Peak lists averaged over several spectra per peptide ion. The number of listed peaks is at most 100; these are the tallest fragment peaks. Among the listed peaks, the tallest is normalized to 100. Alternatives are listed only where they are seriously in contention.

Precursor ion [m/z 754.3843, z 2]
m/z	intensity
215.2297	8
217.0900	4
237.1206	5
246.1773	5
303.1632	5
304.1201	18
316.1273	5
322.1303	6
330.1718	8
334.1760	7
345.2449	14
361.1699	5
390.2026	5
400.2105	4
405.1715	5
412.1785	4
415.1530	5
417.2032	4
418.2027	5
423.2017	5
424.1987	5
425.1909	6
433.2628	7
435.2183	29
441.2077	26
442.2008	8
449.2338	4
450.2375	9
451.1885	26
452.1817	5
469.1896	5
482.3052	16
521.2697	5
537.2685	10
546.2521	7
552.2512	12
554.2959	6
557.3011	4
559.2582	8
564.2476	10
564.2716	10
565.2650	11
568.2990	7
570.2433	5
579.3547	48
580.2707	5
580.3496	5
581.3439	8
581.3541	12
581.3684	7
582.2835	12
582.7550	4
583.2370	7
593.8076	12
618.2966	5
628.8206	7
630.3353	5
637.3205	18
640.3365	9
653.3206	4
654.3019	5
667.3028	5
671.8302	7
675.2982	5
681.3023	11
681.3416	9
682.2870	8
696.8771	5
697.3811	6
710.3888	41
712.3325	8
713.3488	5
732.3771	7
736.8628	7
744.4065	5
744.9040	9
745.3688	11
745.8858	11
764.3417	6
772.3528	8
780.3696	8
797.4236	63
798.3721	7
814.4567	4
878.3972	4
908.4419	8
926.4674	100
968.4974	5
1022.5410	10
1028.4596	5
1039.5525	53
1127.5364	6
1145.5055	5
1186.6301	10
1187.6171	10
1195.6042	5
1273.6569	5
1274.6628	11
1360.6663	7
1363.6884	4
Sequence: FSSFLESMPHVVK, probability 0.99
PTMs: none; Monoisotopic mass: 1506.7541 Da; Explained intensity: 61%; Bonds covered: 12 of 12
Ions assigned: b2-H2O at 217.09, y2 at 246.18, b3-H2O at 304.12, internal SMP at 316.13, b3 at 322.13, y3 at 345.24, y7-H2O 2+ at 390.20, internal SSFL at 435.22, a4 at 441.21, b4-H2O at 451.19, b4 at 469.19, y4 at 482.31, a5 at 554.30, b5-H2O at 564.27, y5 at 579.35, y5 isotope at 580.35, b5 at 582.28, y10 2+ at 593.81, y11-NH3 2+ at 628.82, y11 2+ at 637.32, y12-H2O 2+ at 671.83, b12 2+ at 681.34, y6 at 710.39, parent-H2O 2+ at 745.37, parent-NH3 2+ at 745.89, b7-H2O at 780.37, y7 at 797.42, b7 at 798.37, y8-H2O at 908.44, y8 at 926.47, y9-NH3 at 1022.54, y9 at 1039.55, b10-H2O at 1145.51, y10 at 1186.63, y10 isotope at 1187.62, y11 at 1273.66, y12 at 1360.67

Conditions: Source organism: Zea mays. Fragmentation used: CID.